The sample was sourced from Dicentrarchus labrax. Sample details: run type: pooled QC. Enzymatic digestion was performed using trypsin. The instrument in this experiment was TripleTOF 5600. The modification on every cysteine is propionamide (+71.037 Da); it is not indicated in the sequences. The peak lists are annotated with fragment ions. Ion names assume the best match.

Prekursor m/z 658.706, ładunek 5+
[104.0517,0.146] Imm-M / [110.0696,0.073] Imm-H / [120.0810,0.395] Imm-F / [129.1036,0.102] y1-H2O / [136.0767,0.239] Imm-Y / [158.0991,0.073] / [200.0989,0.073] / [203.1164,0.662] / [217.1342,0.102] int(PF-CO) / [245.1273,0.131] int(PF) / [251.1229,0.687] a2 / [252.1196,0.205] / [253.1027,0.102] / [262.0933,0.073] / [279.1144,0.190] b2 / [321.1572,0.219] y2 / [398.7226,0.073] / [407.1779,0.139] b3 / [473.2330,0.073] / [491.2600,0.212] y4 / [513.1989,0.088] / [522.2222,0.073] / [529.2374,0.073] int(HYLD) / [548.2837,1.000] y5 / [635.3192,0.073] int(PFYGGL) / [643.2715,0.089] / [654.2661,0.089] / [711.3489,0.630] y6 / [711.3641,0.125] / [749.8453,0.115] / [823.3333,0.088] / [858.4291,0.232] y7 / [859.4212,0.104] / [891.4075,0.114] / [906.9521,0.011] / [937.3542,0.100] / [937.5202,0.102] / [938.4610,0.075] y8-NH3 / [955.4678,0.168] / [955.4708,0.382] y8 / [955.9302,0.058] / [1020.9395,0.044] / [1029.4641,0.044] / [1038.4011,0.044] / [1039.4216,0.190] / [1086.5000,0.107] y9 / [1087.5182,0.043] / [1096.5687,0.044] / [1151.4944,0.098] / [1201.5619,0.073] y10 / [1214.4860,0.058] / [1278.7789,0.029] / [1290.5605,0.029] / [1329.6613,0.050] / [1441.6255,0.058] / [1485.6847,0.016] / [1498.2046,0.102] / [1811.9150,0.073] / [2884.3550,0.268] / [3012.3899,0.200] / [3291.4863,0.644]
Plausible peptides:
#1 FMQASEDHMKNHYLDLKDMPFYGGLCK - fairly confident
Calculated monoisotopic mass: 3288.4865 Da; Explained intensity: 53%; Backbone bonds with an ion: 10 of 26; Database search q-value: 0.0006; Organism: Dicentrarchus labrax; Neutral mass: 3288.494 Da; Order not shown by the fragments: F1-M2, A4-K17, G24-L25, C26-K27